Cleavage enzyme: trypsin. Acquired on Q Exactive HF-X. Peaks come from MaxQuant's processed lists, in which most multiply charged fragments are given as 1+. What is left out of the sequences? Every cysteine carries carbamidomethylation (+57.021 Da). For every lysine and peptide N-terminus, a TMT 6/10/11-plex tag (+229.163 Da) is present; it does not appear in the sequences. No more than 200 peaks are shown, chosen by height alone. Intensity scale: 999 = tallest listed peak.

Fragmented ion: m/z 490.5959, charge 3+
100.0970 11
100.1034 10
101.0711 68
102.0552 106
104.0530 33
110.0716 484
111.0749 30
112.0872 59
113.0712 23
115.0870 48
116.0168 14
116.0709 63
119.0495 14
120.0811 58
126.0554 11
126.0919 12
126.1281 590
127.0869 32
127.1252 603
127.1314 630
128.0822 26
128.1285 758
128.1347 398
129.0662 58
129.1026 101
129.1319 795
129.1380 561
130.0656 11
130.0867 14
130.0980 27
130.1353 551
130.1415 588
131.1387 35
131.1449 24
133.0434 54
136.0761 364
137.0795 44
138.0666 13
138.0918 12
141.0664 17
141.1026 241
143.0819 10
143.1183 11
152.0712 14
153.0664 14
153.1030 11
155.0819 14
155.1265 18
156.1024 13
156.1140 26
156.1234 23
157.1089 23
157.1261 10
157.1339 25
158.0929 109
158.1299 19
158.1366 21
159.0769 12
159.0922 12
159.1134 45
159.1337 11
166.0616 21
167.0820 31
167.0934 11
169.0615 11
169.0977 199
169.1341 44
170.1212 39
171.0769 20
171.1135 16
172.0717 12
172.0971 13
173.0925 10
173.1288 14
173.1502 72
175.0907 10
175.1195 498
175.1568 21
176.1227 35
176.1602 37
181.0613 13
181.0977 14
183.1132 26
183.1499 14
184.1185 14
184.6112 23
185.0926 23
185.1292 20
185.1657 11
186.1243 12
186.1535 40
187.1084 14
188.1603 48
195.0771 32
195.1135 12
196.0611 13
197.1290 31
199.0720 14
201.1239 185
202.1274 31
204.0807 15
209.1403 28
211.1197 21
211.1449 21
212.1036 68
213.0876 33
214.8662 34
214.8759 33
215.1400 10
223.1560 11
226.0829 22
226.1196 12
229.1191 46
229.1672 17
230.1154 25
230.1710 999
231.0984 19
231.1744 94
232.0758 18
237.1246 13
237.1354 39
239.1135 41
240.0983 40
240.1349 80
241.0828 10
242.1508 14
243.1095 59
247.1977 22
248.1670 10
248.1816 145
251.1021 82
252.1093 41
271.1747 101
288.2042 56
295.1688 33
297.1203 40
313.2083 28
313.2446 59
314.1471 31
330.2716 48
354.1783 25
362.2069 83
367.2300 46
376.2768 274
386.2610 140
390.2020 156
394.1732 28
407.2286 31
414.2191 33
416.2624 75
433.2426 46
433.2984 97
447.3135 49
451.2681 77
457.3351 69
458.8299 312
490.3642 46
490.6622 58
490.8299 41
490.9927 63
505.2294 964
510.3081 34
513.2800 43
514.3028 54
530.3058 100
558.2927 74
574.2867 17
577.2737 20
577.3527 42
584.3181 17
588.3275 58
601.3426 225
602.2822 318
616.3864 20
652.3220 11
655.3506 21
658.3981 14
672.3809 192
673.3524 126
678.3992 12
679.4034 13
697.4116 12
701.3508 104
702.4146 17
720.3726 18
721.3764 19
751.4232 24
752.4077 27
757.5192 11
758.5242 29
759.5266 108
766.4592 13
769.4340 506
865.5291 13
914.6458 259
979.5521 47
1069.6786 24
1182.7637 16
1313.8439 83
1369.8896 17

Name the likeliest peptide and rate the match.
CDPVPAANGAIR
Chance of being right: 99%
Lower-ranked matches: none

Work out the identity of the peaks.
175.1195 (y1); 288.2042 (y2); 416.2624 (y4); 530.3058 (y5); 601.3426 (y6); 672.3809 (y7); 769.4340 (y8); 390.2020 (b1); 505.2294 (b2); 602.2822 (b3); 701.3508 (b4); 157.1089 (y1-H2O); 158.0929 (y1-NH3); 271.1747 (y2-NH3); 513.2800 (y5-NH3); 584.3181 (y6-NH3); 655.3506 (y7-NH3); 752.4077 (y8-NH3); 362.2069 (a1); 574.2867 (a3); 673.3524 (a4); 240.1349 (internal PAA); 242.1508 (internal GAI); 243.1095 (internal ANG); 314.1471 (internal AANG); 354.1783 (internal PAAN); 112.0872 (immonium R-NH3); 133.0434 (immonium C(cam)); 230.1710 (tag ion); 126.1281 (reporter); 127.1252 (reporter); 127.1314 (reporter); 128.1285 (reporter); 128.1347 (reporter); 129.1319 (reporter); 129.1380 (reporter); 130.1353 (reporter); 130.1415 (reporter); 131.1387 (reporter); 131.1449 (reporter); 176.1227 (y1 13C); 231.1744 (tag ion 13C)

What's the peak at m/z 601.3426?
m/z 601.3426 is identified as y6, representing the last 6 residues (ANGAIR), charge 1+.